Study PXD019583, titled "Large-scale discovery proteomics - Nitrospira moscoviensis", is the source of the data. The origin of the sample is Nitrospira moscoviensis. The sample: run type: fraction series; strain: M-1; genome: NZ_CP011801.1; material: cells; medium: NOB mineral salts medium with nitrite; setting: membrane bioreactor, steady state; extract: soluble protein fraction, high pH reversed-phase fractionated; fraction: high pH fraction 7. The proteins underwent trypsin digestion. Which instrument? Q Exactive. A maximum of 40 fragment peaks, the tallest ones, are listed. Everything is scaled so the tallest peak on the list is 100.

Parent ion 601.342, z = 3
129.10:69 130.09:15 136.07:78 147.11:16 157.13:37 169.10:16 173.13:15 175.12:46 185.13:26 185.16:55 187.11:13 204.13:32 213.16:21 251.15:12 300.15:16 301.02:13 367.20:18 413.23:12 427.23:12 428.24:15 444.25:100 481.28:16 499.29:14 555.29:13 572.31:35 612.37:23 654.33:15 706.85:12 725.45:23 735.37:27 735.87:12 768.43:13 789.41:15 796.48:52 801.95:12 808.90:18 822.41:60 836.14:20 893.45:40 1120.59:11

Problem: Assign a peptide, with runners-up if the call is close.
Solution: AKDLALLALASYQPATR (99%)

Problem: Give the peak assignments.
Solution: 175.12 is y1 | 444.25 is y4 | 572.31 is y5 | 735.37 is y6 | 822.41 is y7 | 801.95 is y15++ | 499.29 is b5 | 612.37 is b6 | 725.45 is b7 | 796.48 is b8 | 427.23 is y4-NH3 | 555.29 is y5-NH3 | 157.13 is int(LA-CO) | 169.10 is int(PA) | 185.13 is int(LA) | 300.15 is int(DLA) | 413.23 is int(DLAL) | 136.07 is imm Y

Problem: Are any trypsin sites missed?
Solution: 1, located after K2.

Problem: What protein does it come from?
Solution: Putative CRISPR-associated protein Cas8a1/Csx13 (NITMOv2_1505, A0A0K2GAE4), residues 467 to 483.

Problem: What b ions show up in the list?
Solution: b5, b6, b7 and b8.